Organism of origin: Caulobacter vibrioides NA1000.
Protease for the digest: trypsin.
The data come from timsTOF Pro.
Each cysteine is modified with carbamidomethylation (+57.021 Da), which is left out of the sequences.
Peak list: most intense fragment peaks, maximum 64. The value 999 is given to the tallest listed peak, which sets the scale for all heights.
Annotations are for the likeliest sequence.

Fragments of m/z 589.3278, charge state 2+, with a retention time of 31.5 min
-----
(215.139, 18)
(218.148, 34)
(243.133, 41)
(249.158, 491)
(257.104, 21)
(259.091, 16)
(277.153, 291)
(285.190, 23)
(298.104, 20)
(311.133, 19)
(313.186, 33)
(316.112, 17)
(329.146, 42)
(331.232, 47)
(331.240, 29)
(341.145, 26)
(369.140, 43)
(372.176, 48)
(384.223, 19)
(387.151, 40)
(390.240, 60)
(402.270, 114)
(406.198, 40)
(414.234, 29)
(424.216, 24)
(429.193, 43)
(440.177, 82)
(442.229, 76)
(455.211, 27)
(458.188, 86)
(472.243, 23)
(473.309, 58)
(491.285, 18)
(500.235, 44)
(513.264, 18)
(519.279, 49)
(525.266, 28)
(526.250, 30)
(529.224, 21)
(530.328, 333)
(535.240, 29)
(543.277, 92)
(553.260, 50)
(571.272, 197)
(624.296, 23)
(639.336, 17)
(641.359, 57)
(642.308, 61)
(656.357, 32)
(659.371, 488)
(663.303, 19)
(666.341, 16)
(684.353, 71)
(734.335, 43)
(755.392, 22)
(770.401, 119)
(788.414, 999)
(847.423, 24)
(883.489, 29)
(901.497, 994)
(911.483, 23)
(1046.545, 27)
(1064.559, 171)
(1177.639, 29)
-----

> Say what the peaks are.
| m/z | ion |
|---|---|
| 218.148 | y2+ +AK |
| 331.232 | y3+ +I |
| 402.270 | y4+ +A |
| 473.309 | y5+ +A |
| 530.328 | y6+ +G |
| 659.371 | y7+ +E |
| 788.414 | y8+ +E |
| 901.497 | y9+ +I |
| 1064.559 | y10+ +Y |
| 277.153 | b2+ +LY |
| 390.240 | b3+ +I |
| 519.279 | b4+ +E |
| 847.423 | b8+ |
| 641.359 | y7-H2O+ |
| 770.401 | y8-H2O+ |
| 883.489 | y9-H2O+ |
| 1046.545 | y10-H2O+ |
| 249.158 | a2+ |
| 491.285 | a4+ |
| 1177.639 | prec+ |
| 215.139 | int IE-CO |
| 243.133 | int IE |
| 259.091 | int EE |
| 298.104 | int EEG-H2O |
| 313.186 | int GAAI |
| 316.112 | int EEG |
| 329.146 | int EGAA |
| 372.176 | int IEE |
| 387.151 | int EEGA |
| 406.198 | int YIE |
| 535.240 | int YIEE |

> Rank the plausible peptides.
LYIEEGAAIAK
How sure: 99%

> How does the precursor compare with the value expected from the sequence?
The expected m/z is 589.3268, making the error +1.7 ppm.

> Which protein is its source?
Succinate--CoA ligase [ADP-forming] subunit beta (sucC, B8GYZ1), residues 106 to 116.